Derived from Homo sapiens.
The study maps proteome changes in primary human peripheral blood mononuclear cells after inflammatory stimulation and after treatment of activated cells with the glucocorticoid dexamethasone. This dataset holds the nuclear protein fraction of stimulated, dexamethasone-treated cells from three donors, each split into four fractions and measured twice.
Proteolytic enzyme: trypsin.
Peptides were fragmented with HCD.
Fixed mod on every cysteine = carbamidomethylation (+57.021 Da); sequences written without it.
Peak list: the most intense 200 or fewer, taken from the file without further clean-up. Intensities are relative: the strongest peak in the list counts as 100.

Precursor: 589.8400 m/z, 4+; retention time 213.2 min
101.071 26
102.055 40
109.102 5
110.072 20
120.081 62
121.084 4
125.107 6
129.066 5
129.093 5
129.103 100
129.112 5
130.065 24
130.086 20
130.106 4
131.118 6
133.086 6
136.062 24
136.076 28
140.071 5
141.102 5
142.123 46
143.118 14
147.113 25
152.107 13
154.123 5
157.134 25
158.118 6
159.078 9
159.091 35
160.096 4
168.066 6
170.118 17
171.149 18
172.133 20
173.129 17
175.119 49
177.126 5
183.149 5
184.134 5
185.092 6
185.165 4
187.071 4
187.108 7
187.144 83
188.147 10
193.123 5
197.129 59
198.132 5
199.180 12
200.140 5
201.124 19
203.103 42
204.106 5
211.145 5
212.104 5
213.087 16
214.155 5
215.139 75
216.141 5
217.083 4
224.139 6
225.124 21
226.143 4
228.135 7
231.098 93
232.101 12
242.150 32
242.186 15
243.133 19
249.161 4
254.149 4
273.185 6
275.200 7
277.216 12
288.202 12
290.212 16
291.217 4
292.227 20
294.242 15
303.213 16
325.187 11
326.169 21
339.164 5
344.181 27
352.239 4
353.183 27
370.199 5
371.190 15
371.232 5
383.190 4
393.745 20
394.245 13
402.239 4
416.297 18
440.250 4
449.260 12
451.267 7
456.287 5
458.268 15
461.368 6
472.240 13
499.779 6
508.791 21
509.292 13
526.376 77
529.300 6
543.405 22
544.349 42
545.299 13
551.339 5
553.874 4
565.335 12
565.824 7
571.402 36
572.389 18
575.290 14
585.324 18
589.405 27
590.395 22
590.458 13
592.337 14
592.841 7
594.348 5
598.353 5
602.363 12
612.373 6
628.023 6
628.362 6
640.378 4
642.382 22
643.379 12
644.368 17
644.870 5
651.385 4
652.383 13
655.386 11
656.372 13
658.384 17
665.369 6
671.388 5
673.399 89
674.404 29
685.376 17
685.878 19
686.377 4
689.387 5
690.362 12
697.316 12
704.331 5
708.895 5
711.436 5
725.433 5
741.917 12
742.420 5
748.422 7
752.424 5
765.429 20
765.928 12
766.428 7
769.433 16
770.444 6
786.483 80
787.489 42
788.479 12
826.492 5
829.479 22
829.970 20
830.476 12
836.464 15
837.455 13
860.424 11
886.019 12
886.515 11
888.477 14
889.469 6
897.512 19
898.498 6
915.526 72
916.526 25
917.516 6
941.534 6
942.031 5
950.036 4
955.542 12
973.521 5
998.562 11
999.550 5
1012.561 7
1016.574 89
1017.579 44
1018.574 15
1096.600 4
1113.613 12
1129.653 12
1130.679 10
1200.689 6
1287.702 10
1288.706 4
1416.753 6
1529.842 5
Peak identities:
147.11 → y1
303.21 → y2
416.30 → y3
673.40 → y5
786.48 → y6
393.75 → y6(2+)
915.53 → y7
458.27 → y7(2+)
1016.57 → y8
508.79 → y8(2+)
1129.65 → y9
565.34 → y9(2+)
1200.69 → y10
644.37 → y11(2+)
708.90 → y12(2+)
1529.84 → y13
765.43 → y13(2+)
829.48 → y14(2+)
886.02 → y15(2+)
215.14 → b2
344.18 → b3
585.32 → b5
129.10 → y1-H2O
130.09 → y1-NH3
200.14 → y3-NH3(2+)
655.39 → y5-H2O
656.37 → y5-NH3
897.51 → y7-H2O
898.50 → y7-NH3
449.26 → y7-H2O(2+)
998.56 → y8-H2O
999.55 → y8-NH3
592.34 → y10-NH3(2+)
941.53 → y16-NH3(2+)
197.13 → b2-H2O
326.17 → b3-H2O
187.14 → a2
353.18 → ELQ-H2O internal
371.19 → ELQ internal
472.24 → TELQ internal
101.07 → imm(Q)
102.06 → imm(E)
129.11 → imm(R)
188.15 → a2 isotope
198.13 → b2-H2O isotope
216.14 → b2 isotope
394.25 → y6(2+) isotope
509.29 → y8(2+) isotope
592.84 → y10-NH3(2+) isotope
644.87 → y11(2+) isotope
674.40 → y5 isotope
765.93 → y13(2+) isotope
766.43 → y13(2+) 2nd isotope
787.49 → y6 isotope
886.52 → y15(2+) isotope
916.53 → y7 isotope
942.03 → y16-NH3(2+) isotope
1017.58 → y8 isotope
1018.57 → y8 2nd isotope
Leading candidate: ITELQLKLESALTELEQLRK at M+1
Match confidence: 65%
Lower-ranked matches: ITELQ[Deamidated]LKLESALTELEQLRK (confidence 25%)
Protein's organism: Homo sapiens